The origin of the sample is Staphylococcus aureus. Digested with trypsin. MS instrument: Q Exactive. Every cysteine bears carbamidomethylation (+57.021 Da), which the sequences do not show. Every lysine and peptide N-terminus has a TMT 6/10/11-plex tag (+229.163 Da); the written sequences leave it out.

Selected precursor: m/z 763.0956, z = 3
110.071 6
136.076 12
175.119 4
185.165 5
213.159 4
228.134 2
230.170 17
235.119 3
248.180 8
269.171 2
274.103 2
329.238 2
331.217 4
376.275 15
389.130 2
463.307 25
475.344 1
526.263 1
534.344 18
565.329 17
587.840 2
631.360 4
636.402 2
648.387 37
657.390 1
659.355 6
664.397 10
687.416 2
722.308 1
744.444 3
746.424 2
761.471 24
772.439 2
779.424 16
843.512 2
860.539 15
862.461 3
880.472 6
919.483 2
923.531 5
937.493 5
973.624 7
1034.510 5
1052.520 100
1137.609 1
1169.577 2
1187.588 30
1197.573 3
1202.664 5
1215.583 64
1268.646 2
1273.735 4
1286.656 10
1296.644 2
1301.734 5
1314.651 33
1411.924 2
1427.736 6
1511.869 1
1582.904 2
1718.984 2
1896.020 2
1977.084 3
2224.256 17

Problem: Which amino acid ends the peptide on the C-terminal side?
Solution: K = lysine.

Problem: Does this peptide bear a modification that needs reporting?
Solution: Negative.

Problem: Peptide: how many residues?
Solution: It contains 17 residues.

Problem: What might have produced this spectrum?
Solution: TPHVDTGDYVIVINASK [99%]

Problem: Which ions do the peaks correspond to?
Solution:
376.275	y1
463.307	y2
534.344	y3
648.387	y4
761.471	y5
860.539	y6
973.624	y7
331.217	b1
565.329	b3
664.397	b4
779.424	b5
880.472	b6
937.493	b7
1052.520	b8
1215.583	b9
1314.651	b10
1427.736	b11
631.360	y4-NH3
744.444	y5-NH3
843.512	y6-NH3
862.461	b6-H2O
919.483	b7-H2O
1034.510	b8-H2O
1197.573	b9-H2O
1296.644	b10-H2O
636.402	a4
1187.588	a9
1286.656	a10
185.165	int. VI-CO
213.159	int. VI
228.134	int. IN
235.119	int. PH
274.103	int. DTG
389.130	int. DTGD
110.071	imm. H
136.076	imm. Y
230.170	cleaved tag

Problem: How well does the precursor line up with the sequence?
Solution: Computed m/z 763.0948, giving +1.1 ppm error.

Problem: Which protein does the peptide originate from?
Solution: Large ribosomal subunit protein uL13 (rplM, Q99S51), residues 46 to 62.

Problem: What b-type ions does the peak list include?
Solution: b1, b3, b4, b5, b6, b7, b8, b9, b10 and b11.